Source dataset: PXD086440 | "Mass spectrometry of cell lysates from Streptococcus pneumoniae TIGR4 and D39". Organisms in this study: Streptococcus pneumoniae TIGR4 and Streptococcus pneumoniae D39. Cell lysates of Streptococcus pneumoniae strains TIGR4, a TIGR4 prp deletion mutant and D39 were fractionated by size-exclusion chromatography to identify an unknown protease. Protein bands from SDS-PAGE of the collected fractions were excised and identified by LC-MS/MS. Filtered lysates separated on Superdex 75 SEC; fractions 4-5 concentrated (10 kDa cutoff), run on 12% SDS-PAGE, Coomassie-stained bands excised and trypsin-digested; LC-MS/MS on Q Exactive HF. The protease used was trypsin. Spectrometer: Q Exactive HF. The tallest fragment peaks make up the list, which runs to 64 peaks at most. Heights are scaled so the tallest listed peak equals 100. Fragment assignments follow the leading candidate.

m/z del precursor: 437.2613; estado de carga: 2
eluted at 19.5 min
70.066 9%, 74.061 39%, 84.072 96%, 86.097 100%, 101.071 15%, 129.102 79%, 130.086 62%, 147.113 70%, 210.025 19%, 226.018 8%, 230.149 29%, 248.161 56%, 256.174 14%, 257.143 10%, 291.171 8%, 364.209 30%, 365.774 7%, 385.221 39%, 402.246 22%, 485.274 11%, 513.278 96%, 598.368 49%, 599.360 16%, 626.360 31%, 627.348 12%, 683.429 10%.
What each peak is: 74.061 [Imm-T], 86.097 [Imm-L/I], 101.071 [Imm-Q], 129.102 [y1-H2O], 130.086 [y1-NH3], 147.113 [y1], 230.149 [y2-H2O], 248.161 [y2], 256.174 [b2], 257.143 [b4++], 364.209 [b6++], 385.221 [b3], 513.278 [b4], 598.368 [a5], 626.360 [b5]
Proposed peptide: RVEQITK, probability 99%
Modifications: none; Molecular formula: C37H68N12O12; Mass error: +0.1 ppm; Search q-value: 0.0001; Species: Streptococcus pneumoniae; Precursor neutral mass: 872.508 Da; Order not fixed by the main ion series: R1-V2